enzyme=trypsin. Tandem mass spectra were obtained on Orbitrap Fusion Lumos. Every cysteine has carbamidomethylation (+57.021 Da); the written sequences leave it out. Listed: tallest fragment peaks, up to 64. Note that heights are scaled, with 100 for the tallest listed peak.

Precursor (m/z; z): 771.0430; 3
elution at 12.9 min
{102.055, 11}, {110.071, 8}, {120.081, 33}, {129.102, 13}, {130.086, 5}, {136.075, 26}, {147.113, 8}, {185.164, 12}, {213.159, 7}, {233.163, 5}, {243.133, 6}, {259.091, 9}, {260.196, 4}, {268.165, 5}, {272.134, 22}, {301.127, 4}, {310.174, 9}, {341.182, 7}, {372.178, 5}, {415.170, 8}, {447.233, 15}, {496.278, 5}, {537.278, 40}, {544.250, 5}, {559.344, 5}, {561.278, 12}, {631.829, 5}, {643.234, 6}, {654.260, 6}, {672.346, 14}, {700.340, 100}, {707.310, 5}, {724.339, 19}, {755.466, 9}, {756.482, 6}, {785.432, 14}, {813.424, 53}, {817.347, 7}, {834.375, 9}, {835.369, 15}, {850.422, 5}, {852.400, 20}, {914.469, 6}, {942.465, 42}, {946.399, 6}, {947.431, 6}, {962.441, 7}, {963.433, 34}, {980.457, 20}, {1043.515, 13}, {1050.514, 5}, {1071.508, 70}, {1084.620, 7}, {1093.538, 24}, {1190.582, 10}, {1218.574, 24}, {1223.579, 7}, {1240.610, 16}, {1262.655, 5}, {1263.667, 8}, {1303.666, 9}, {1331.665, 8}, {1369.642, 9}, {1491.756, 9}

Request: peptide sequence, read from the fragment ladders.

The precursor has m/z 771.0430 and charge 3+, which gives a neutral mass of 2310.107 Da.

y series, C-terminal residue first, counted from water plus a proton (19.018):
y1 147.113: +128.095 = K
y2 310.174: +163.061 = Y
y3 447.233: +137.059 = H
y4 561.278: +114.045 = N
y5 724.339: +163.061 = Y
y6 852.400: +128.061 = Q
y7 980.457: +128.057 = Q
y8 1093.538: +113.081 = L/I
y9 1240.610: +147.072 = F
y10 1369.642: +129.032 = E
Last y ion to MH+: 941.47 = a stretch that the mass alone does not identify

b series from the N-terminal end, starting value H+ (1.007):
b2 272.134: +271.127 = a gap that may be D + R (this step gives no order)
b? 537.278: +265.144 = a gap that may be H + K (this step gives no order)
b? 700.340: +163.062 = Y
b? 813.424: +113.084 = L/I
b? 942.465: +129.041 = E
b? 1071.508: +129.043 = E
b? 1218.574: +147.066 = F
b? 1331.665: +113.091 = L/I

What the steps support is (271.127 Da)(265.144 Da)YLEEFLQQYNHYK; they leave the rest open. L stands for leucine or isoleucine, which have the same mass.

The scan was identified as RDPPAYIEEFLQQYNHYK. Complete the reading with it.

271.127 Da is RD, whose residues add up to 271.128.
265.144 Da is PPA, whose residues add up to 265.143.
Total: 2310.107 Da calculated, 2310.107 Da from the precursor.

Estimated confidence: firm, 99%
Identified fragments:
147.113  y1+
310.174  y2+
447.233  y3+
561.278  y4+
724.339  y5+
852.400  y6+
980.457  y7+
1093.538  y8+
1240.610  y9+
1369.642  y10+
272.134  b2+
537.278  b5+
700.340  b6+
813.424  b7+
942.465  b8+
1071.508  b9+
1218.574  b10+
1331.665  b11+
129.102  y1-H2O+
130.086  y1-NH3+
544.250  y4-NH3+
707.310  y5-NH3+
835.369  y6-NH3+
963.433  y7-NH3+
1223.579  y9-NH3+
672.346  a6+
785.432  a7+
914.469  a8+
1043.515  a9+
1190.582  a10+
1303.666  a11+
243.133  int IE
259.091  int EE
301.127  int HY
372.178  int IEE
415.170  int YNH
102.055  immonium E
110.071  immonium H
120.081  immonium F
136.075  immonium Y